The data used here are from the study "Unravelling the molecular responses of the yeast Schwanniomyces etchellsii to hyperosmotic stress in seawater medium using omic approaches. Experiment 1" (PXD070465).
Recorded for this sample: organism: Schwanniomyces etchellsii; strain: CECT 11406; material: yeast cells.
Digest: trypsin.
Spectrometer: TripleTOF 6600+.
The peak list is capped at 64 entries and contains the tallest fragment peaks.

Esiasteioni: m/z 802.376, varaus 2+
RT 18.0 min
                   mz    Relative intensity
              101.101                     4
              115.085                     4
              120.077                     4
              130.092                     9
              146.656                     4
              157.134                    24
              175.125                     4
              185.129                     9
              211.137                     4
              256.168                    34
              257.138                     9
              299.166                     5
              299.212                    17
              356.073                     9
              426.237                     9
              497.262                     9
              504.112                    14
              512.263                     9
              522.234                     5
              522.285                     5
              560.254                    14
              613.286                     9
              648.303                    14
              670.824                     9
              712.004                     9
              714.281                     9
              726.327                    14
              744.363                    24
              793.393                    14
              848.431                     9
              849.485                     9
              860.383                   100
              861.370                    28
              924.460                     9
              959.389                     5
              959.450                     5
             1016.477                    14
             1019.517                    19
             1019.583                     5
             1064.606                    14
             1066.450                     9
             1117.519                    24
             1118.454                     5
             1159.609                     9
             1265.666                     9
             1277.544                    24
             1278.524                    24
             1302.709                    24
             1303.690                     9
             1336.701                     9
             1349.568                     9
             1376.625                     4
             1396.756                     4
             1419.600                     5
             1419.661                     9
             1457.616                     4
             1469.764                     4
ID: AIAAC(cam)TGVPDGEWEK (99%)
Elemental formula: C69H106N18O24S
Monoisotopic mass: 1602.7348 Da
Intensity explained: 39%
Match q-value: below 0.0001
Stretches of unproven order: A1-I2, P9-D10, G11-E14
Ions assigned:
157.13 a2
185.13 b2
256.17 b3
648.30 y5
744.36 b8
860.38 y7
959.45 y8
1016.48 y9
1117.52 y10
1277.54 y11
1419.60 y13
1457.62 b14